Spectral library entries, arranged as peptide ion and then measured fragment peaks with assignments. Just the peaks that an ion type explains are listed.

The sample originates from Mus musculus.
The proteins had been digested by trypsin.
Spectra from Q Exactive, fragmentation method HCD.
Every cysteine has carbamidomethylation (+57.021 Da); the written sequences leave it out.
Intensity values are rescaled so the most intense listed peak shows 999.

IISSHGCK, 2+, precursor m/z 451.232
84.081	93	immonium K-NH3
86.097	999	immonium L/I
110.071	77	immonium H
129.102	90	y1-H2O
130.087	33	y1-NH3
147.113	67	y1
173.128	13	internal IS-CO
199.180	502	a2
201.124	15	internal IS
227.176	120	b2
294.632	16	y5²⁺
307.144	22	y2
312.131	24	internal SSH
338.146	45	y6²⁺
364.165	70	y3
369.154	16	internal SSHG
394.688	73	y7²⁺
501.226	38	y4
588.258	32	y5
657.281	20	y6-H2O
675.288	373	y6
788.371	96	y7
Est. probability: 99%

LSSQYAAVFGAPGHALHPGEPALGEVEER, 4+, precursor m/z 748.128
216.098	357	internal SQ
235.107	162	internal YA
242.150	110	internal AAV
284.125	159	internal PGE
304.162	267	y2
306.145	223	internal YAA
363.175	127	internal APGH
379.162	224	internal SQY
476.264	120	internal PGHAL
500.260	175	y9²⁺
532.276	118	y4
613.322	302	internal PGHALH
632.318	168	y18³⁺
641.818	293	y12²⁺
718.338	367	y6
724.027	140	y21³⁺
804.412	104	y24³⁺
820.421	96	b8
831.419	185	y7
902.462	92	y8
947.975	999	y18²⁺
983.490	116	y19²⁺
999.511	589	y9
1012.005	528	y20²⁺
1085.539	620	y21²⁺
1135.070	160	y22²⁺
1135.574	263	y22²⁺+i
1170.597	149	y23²⁺
1282.628	639	y12
1419.690	162	y13
Est. probability: 99%